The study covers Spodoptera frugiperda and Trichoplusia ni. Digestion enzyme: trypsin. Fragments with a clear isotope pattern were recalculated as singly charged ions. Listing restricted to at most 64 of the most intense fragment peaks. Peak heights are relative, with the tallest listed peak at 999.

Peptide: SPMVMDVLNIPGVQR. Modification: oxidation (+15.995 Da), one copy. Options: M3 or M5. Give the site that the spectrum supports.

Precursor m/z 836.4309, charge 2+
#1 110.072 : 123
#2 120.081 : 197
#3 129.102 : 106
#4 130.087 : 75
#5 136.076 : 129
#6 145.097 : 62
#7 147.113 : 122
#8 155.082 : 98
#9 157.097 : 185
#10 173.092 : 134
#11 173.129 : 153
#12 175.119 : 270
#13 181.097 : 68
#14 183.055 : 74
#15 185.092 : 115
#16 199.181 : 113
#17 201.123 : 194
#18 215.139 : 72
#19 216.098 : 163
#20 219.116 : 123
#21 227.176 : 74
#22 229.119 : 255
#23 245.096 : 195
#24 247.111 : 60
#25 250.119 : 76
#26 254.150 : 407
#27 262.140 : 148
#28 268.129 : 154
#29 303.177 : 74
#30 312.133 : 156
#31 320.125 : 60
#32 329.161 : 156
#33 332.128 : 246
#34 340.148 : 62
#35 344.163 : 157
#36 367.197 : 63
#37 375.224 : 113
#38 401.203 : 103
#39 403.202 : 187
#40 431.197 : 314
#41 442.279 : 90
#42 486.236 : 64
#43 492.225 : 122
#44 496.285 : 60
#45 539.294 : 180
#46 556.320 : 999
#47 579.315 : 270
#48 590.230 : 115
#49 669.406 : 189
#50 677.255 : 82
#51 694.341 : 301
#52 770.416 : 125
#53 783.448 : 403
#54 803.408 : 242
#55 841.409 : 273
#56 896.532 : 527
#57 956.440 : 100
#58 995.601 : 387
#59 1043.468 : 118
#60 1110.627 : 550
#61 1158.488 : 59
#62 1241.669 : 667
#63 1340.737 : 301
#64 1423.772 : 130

Fits M3, not M5: b(4) at 431.197, y(11) at 1241.669 and y(12) at 1340.737. SPM[Oxidation]VMDVLNIPGVQR, modified at M3.

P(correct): 0.99
Fragment matches:
556.32 y(5)
1241.67 y(11)
1110.63 y(10)
896.53 y(8)
254.15 internal PGV
783.45 y(7)
995.60 y(9)
431.20 b(4)
1340.74 y(12)
175.12 y(1)
332.13 b(3)
245.10 internal PM[Oxidation]
669.41 y(6)
403.20 a(4)
157.10 a(2)
539.29 y(5)-NH3
344.16 internal PM[Oxidation]V
268.13 b(3)-CH4SO
1423.77 y(13)-CH4SO
219.12 internal M[Oxidation]V-CO
590.23 internal PM[Oxidation]VMD
185.09 b(2)
155.08 internal PG
303.18 y(2)
367.20 b(4)-CH4SO
247.11 internal M[Oxidation]V